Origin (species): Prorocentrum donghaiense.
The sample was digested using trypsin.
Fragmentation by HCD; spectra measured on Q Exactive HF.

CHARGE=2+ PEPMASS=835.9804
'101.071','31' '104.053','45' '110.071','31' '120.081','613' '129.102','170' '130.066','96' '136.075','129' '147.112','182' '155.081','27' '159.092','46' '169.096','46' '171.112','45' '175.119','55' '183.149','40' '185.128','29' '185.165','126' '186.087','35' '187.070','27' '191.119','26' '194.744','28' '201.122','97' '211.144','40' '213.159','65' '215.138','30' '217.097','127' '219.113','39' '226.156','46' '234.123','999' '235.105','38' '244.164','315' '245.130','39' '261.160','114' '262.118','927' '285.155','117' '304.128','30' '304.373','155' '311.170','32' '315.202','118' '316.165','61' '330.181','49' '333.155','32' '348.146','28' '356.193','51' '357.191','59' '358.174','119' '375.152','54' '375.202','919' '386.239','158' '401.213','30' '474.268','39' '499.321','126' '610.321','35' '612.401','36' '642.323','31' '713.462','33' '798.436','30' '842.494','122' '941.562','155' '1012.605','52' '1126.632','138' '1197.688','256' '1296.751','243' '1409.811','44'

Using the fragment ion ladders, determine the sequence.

The precursor's neutral mass is 1669.946 Da, given m/z 835.9804 and charge 2+.

The y series is read from the C-terminus and starts from water plus a proton (19.018):
y1 147.112: +128.094 = K
y2 244.164: +97.052 = P
y3 315.202: +71.038 = A
y4 386.239: +71.037 = A
y5 499.321: +113.082 = L/I
y6 612.401: +113.080 = L/I
y7 713.462: +101.061 = T
y8 842.494: +129.032 = E
y9 941.562: +99.068 = V
y10 1012.605: +71.043 = A
y11 1126.632: +114.027 = N
y12 1197.688: +71.056 = A
y13 1296.751: +99.063 = V
Gap from the last y ion to MH+: 374.20 = a gap of unknown composition

b ladder from the N-terminus, baseline proton = 1.007:
b2 262.118: +261.111 = a gap that could be F + N
b3 375.202: +113.084 = L/I
b4 474.268: +99.066 = V

Result: <gap 261.111>LVANAVETLLAAPK, incomplete where a mass is shown. L is written for L/I.

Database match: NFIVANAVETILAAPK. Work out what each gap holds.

The gap of 261.111 is NF, calculated 261.111.
Calculated mass 1669.940 Da; observed 1669.946 Da.

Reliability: confident
Explained peaks:
immonium F	120.08
y1-H2O	129.10
y1	147.11
internal AP	169.10
internal VA	171.11
internal LA	185.13
internal IV-CO	185.17
internal AN	186.09
internal IV	213.16
internal TI	215.14
y2-H2O	226.16
a2	234.12
y2	244.16
internal FI	261.16
b2	262.12
internal VAN	285.16
y3	315.20
internal VANA	356.19
b3-H2O	357.19
b3-NH3	358.17
b3	375.20
y4	386.24
b4	474.27
y5	499.32
y6	612.40
b6-NH3	642.32
y7	713.46
y8	842.49
y9	941.56
y10	1012.61
y11	1126.63
y12	1197.69
y13	1296.75
y14	1409.81